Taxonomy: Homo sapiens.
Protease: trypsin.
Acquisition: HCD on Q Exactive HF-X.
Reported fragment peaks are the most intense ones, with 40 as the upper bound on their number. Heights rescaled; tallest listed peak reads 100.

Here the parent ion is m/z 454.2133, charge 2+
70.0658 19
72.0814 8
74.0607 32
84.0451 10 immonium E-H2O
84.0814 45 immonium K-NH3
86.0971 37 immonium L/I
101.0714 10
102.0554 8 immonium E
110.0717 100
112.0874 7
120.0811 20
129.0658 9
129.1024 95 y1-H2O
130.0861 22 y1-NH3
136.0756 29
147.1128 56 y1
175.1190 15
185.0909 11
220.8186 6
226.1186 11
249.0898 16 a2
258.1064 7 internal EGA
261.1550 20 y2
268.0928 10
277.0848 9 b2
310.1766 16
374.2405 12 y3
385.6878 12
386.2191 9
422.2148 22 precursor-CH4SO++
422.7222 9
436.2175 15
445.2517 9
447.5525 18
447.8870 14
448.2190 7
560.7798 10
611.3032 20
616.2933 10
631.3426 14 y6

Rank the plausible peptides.
M(ox)EGAEINK - almost certain

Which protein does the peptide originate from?
Kinesin-like protein KIF2C (KIF2C, Q99661), residues 511 to 518.

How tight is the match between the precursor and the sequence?
Against the calculated m/z of 454.2131, the error is +0.4 ppm.